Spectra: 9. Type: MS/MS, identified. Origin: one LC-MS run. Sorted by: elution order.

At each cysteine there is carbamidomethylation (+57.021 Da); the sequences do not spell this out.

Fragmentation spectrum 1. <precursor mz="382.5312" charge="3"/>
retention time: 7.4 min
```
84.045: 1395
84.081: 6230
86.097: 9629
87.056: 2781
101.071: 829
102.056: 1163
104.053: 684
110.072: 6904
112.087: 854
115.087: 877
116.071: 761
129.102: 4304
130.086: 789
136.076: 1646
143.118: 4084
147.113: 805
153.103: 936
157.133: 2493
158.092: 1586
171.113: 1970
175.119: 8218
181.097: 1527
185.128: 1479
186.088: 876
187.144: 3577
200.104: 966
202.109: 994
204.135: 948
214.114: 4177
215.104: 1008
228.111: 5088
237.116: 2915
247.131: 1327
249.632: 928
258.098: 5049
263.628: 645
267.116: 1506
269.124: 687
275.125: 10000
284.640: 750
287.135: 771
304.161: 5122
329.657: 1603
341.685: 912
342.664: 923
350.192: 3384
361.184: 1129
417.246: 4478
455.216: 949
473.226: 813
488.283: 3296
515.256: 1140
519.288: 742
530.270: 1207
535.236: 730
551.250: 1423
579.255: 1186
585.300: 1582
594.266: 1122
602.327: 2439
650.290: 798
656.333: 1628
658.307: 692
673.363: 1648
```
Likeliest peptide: HHPTANALER
Confidence: secure
Assignments: 84.045 = Imm-E-H2O; 86.097 = Imm-L/I; 87.056 = Imm-N; 102.056 = Imm-E; 110.072 = Imm-H; 112.087 = Imm-R-NH3; 157.133 = int AL-CO; 158.092 = y1-NH3; 175.119 = y1; 185.128 = int AL; 186.088 = int AN; 228.111 = b4-H2O^2; 237.116 = b4^2; 247.131 = a2; 263.628 = b5-H2O^2; 275.125 = b2; 287.135 = y2-NH3; 304.161 = y2; 329.657 = b6^2; 417.246 = y3; 455.216 = b4-H2O; 473.226 = b4; 488.283 = y4; 585.300 = y5-NH3; 602.327 = y5; 656.333 = y6-NH3; 658.307 = b6; 673.363 = y6

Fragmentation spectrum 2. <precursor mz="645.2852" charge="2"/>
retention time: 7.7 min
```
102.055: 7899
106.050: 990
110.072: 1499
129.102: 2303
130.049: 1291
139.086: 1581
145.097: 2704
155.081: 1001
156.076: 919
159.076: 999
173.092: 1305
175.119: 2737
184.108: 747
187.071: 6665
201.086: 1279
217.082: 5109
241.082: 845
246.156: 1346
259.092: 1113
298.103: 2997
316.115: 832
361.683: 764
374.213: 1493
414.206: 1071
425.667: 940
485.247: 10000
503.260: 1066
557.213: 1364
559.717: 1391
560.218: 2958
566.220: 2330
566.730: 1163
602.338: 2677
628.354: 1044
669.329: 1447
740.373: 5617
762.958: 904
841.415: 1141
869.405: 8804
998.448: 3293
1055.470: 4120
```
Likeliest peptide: RQEAPSAEEGES
Confidence: secure
Assignments: 102.055 = Imm-E; 106.050 = y1; 159.076 = int SA; 173.092 = int EA-CO; 187.071 = int EG; 201.086 = int EA; 217.082 = y2-H2O; 241.082 = int EE-H2O; 259.092 = int EE; 298.103 = int EEG-H2O; 316.115 = int EEG; 361.683 = b7-H2O^2; 414.206 = b3; 485.247 = b4; 669.329 = b6; 740.373 = b7; 841.415 = a8; 869.405 = b8; 998.448 = b9; 1055.470 = b10

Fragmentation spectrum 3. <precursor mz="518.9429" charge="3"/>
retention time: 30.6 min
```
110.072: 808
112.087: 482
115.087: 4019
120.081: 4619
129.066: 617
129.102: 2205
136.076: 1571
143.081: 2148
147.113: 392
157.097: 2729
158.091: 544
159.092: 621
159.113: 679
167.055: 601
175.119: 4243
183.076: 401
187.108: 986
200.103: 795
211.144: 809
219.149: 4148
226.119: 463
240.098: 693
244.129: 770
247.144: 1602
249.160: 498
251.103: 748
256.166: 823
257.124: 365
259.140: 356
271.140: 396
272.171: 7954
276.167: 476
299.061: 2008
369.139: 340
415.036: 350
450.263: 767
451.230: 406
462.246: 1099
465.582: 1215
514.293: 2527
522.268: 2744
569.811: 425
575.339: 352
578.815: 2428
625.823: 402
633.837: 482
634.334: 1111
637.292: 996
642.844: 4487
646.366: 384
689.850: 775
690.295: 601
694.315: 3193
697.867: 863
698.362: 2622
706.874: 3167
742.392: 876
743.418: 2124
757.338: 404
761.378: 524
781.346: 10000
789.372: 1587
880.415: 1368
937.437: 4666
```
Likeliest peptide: AAQQEQRPALWTR
Confidence: secure
Assignments: 112.087 = Imm-R-NH3; 115.087 = a2; 143.081 = b2; 158.091 = y1-NH3; 159.092 = Imm-W; 175.119 = y1; 259.140 = y2-NH3; 271.140 = b3; 276.167 = y2; 450.263 = y7^2; 462.246 = y3; 514.293 = y8^2; 569.811 = y9-H2O^2; 578.815 = y9^2; 633.837 = y10-H2O^2; 634.334 = y10-NH3^2; 642.844 = y10^2; 646.366 = y5; 697.867 = y11-H2O^2; 698.362 = y11-NH3^2; 706.874 = y11^2; 742.392 = y12^2; 743.418 = y6

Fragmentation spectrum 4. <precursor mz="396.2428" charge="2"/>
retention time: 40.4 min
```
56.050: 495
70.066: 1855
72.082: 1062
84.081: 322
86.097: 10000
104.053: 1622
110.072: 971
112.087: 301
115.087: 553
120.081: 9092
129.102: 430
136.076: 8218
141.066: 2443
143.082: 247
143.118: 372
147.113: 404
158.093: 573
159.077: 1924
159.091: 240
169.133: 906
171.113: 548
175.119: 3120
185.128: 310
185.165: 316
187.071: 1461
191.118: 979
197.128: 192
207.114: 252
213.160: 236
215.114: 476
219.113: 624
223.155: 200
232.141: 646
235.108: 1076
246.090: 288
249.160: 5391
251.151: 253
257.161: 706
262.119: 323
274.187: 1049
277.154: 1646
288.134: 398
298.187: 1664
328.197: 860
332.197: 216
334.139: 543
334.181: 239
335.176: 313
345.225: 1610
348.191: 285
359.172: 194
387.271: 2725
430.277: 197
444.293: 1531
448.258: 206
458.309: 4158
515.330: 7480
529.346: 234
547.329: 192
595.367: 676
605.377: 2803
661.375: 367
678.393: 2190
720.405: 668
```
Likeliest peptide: LYAVLGR
Confidence: secure
Assignments: 72.082 = Imm-V; 86.097 = Imm-L/I; 112.087 = Imm-R-NH3; 136.076 = Imm-Y; 143.118 = int AV-CO; 158.093 = y1-NH3; 171.113 = int AV; 175.119 = y1; 185.165 = int VL-CO; 207.114 = int YA-CO; 213.160 = int VL; 215.114 = y2-NH3; 232.141 = y2; 235.108 = int YA; 249.160 = a2; 277.154 = b2; 328.197 = y3-NH3; 345.225 = y3; 348.191 = b3; 444.293 = y4; 515.330 = y5; 678.393 = y6
Likely also present: ADFAIVR, 2+, precursor 396.22. Ions: 187.071 = b2; 274.187 = y2; 334.139 = b3; 387.271 = y3; 458.309 = y4; 605.377 = y5; 720.405 = y6

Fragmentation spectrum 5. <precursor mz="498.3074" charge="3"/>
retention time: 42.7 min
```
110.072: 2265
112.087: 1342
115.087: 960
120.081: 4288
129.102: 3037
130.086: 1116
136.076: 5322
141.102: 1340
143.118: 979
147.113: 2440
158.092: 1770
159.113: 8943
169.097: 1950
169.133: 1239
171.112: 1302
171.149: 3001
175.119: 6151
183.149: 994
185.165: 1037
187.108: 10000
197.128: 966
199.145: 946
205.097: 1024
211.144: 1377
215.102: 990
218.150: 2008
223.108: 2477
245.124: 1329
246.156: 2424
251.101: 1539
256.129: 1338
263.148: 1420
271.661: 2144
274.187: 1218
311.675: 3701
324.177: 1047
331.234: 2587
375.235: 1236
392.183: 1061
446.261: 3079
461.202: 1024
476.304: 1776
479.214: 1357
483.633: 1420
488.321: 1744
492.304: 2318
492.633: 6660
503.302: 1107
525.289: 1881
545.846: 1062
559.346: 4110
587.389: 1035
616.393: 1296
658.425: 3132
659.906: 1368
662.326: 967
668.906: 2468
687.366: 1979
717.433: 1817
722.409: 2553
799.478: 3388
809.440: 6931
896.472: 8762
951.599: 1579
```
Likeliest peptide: RTQRPPVAVLLSR
Confidence: secure
Assignments: 112.087 = Imm-R-NH3; 158.092 = y1-NH3; 175.119 = y1; 245.124 = y2-NH3; 263.148 = b4-NH3^2; 271.661 = b4^2; 311.675 = b5-NH3^2; 375.235 = y3; 476.304 = y9^2; 488.321 = y4; 492.304 = p-H2O^3; 492.633 = p-NH3^3; 503.302 = b9^2; 525.289 = b4-NH3; 545.846 = y10-NH3^2; 587.389 = y5; 658.425 = y6; 659.906 = b12^2; 668.906 = y12^2; 951.599 = y9

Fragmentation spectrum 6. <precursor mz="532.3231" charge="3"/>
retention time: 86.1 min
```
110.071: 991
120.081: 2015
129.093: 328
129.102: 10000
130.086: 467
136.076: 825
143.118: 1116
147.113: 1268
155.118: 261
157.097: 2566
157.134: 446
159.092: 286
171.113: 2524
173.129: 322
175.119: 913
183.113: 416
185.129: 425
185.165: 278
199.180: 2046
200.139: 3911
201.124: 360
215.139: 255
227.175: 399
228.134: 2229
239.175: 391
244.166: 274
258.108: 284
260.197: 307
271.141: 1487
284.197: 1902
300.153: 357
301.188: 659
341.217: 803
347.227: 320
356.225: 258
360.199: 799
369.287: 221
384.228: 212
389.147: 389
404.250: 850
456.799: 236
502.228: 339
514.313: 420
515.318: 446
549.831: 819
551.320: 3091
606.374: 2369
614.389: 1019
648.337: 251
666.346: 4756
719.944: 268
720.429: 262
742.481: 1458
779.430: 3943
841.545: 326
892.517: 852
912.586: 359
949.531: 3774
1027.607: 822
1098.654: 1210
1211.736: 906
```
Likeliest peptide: GVNILADAVKVTLGPK
Confidence: secure
Assignments: 129.102 = a2; 130.086 = y1-NH3; 143.118 = int AV-CO; 147.113 = y1; 157.097 = b2; 157.134 = int LA-CO; 171.113 = int AV; 173.129 = int VT-CO; 183.113 = int VT-H2O; 185.129 = int LA; 199.180 = int IL-CO; 200.139 = int NI-CO; 201.124 = int VT; 215.139 = int TL; 227.175 = int IL; 228.134 = int NI; 244.166 = y2; 258.108 = int ADA; 271.141 = b3; 301.188 = y3; 341.217 = int NIL; 384.228 = b4; 456.799 = y9^2; 514.313 = y10^2; 515.318 = y5; 549.831 = y11^2; 551.320 = b6-NH3; 606.374 = y12^2; 614.389 = y6; 666.346 = b7-NH3; 719.944 = y14^2; 742.481 = y7; 841.545 = y8; 912.586 = y9; 1027.607 = y10; 1098.654 = y11; 1211.736 = y12

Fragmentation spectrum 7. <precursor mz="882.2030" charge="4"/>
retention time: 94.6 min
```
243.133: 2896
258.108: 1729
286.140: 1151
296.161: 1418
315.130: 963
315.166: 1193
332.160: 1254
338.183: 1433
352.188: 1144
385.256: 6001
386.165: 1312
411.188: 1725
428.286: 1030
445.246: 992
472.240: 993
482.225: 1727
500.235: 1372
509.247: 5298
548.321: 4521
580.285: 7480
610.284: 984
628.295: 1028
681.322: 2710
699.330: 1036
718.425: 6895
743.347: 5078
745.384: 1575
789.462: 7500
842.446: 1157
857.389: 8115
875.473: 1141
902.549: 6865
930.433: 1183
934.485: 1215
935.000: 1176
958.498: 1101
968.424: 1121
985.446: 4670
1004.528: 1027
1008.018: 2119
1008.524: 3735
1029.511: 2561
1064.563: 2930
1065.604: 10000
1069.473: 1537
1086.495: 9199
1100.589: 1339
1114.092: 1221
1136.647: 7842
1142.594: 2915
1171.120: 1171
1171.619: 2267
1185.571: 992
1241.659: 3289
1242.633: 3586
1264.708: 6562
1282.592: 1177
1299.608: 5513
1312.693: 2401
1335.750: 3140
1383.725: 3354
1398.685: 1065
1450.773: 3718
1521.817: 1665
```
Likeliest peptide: TTTSSLMAHVLVAAGKDPSFLVGGVTQNYAGNYR
Confidence: secure
Assignments: 286.140 = b3-H2O; 315.166 = int GGVT; 332.160 = int PSF; 338.183 = y2; 445.246 = int PSFL; 509.247 = y4; 580.285 = y5; 743.347 = y6; 842.446 = b17^2; 857.389 = y7; 930.433 = b9; 934.485 = b19^2; 968.424 = y8-NH3; 985.446 = y8; 1008.018 = b20^2; 1008.524 = b20^2 iso1; 1029.511 = b10; 1064.563 = b21^2; 1069.473 = y9-NH3; 1086.495 = y9; 1114.092 = b22^2; 1142.594 = b11; 1171.120 = b24^2; 1171.619 = b24^2 iso1; 1185.571 = y10; 1241.659 = b12; 1282.592 = y12-NH3; 1299.608 = y12; 1312.693 = b13; 1383.725 = b14; 1398.685 = y13
Likely also present: ELADAQAYLAGLYPLR, 2+, precursor 882.48. Ions: 243.133 = b2; 385.256 = y3; 500.235 = b5; 548.321 = y4; 628.295 = b6; 699.330 = b7; 718.425 = y6; 789.462 = y7; 902.549 = y8; 1065.604 = y9; 1136.647 = y10; 1264.708 = y11; 1335.750 = y12; 1450.773 = y13; 1521.817 = y14

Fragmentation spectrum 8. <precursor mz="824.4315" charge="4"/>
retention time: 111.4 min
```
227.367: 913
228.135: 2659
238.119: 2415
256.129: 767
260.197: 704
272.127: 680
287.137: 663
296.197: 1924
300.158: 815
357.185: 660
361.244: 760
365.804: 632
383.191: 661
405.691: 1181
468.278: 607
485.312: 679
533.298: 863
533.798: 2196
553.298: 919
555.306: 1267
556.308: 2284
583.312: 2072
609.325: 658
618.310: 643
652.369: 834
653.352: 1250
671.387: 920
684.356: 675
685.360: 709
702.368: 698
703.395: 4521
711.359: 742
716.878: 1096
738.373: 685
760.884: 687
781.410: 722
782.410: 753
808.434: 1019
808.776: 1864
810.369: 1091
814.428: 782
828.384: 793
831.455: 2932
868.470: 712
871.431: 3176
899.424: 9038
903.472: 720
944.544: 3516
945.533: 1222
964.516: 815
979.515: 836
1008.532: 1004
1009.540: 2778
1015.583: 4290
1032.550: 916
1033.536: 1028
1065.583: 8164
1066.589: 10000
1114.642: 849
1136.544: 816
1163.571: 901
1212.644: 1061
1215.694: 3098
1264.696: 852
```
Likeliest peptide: RAEPASESAPGTVLDIEGDALTVALQGGDLTLK
Confidence: probable
Assignments: 238.119 = int PAS-H2O; 256.129 = int PAS; 260.197 = y2; 357.185 = b3; 361.244 = y3; 405.691 = b8-H2O^2; 583.312 = int PGTVLD; 618.310 = b13-H2O^2; 703.395 = y7; 810.369 = b8-H2O; 814.428 = y8-NH3; 828.384 = b8; 831.455 = y8; 871.431 = a9; 899.424 = b9; 944.544 = y9; 1015.583 = y10; 1114.642 = y11; 1136.544 = b12-H2O; 1215.694 = y12
Likely also present: LNPDIVLDGAPVVVPTALQPWPR, 3+, precursor 823.13. Ions: 228.135 = b2; 553.298 = b5; 555.306 = y4; 652.369 = b6; 1008.532 = b10; 1065.583 = y9

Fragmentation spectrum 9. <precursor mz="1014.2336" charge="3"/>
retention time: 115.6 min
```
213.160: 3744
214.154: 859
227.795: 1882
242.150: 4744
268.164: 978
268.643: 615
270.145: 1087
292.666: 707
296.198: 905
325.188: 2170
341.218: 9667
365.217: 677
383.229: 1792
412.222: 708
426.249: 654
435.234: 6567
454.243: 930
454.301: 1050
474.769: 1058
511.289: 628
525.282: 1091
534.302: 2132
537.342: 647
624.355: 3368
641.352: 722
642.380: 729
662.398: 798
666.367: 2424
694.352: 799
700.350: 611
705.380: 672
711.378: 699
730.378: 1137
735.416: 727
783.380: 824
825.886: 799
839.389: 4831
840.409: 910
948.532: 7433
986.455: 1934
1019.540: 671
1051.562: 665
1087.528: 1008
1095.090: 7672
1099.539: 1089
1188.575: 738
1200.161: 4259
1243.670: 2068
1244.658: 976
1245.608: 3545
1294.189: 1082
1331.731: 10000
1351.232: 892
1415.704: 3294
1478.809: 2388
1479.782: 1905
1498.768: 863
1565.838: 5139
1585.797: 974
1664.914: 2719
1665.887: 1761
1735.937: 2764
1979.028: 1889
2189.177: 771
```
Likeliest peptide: VLQLTSPIPIGWAVSFPASETALKVPYR
Confidence: secure
Assignments: 213.160 = b2; 214.154 = int LQ-CO; 242.150 = int LQ; 268.164 = int PIG; 341.218 = b3; 435.234 = y3; 454.243 = int PIGW; 454.301 = b4; 525.282 = int PIGWA; 534.302 = y4; 537.342 = b5-H2O; 642.380 = b6; 662.398 = y5; 666.367 = y12^2; 1095.090 = y20^2; 1200.161 = y22^2; 1243.670 = y23^2; 1294.189 = y24^2; 1331.731 = y12; 1478.809 = y13; 1565.838 = y14; 1664.914 = y15; 1735.937 = y16; 1979.028 = y18; 2189.177 = y20

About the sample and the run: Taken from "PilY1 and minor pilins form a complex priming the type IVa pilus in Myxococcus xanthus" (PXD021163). The material is from Myxococcus xanthus DK 1622. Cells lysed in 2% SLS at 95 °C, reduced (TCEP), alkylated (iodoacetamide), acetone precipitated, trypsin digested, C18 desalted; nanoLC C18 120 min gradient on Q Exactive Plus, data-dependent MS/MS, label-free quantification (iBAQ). Recorded for this sample: strain: DK1622 derivative. The protein sample was treated with trypsin for digestion.